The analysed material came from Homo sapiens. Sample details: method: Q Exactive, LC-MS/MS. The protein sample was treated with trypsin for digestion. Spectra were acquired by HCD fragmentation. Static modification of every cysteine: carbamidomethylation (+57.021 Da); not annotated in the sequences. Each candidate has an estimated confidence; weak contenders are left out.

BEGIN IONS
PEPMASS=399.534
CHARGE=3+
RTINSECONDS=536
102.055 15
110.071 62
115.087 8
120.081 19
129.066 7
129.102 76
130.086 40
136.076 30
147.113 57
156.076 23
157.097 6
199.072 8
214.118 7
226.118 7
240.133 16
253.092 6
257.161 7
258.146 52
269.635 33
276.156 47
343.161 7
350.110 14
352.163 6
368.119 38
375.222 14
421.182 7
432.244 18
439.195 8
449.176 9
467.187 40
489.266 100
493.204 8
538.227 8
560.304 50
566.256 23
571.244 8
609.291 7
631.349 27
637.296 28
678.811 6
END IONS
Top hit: DN(deam)HVVAAGGVEK (prob. 99%)
Mods: deamidation on N2 | Monoisotopic mass: 1195.5833 Da | Share of listed intensity explained: 77% | Bonds covered: 9 of 11 | Source protein: Nicotinate-nucleotide pyrophosphorylase [carboxylating] (QPRT, Q15274) | Location: 172-183 | Species: Homo sapiens
Marked peaks:
102.06	imm. E
110.07	imm. H
129.07	internal-AG
129.10	y1-H2O+
130.09	y1-NH3+
147.11	y1+
157.10	internal-GV
214.12	internal-GGV
253.09	internal-N(deam)H
258.15	y2-H2O+
276.16	y2+
343.16	internal-GGVE
350.11	b3-H2O+
352.16	internal-N(deam)HV
368.12	b3+
375.22	y3+
432.24	y4+
439.20	a4+
449.18	b4-H2O+
467.19	b4+
489.27	y5+
560.30	y6+
566.26	b5+
637.30	b6+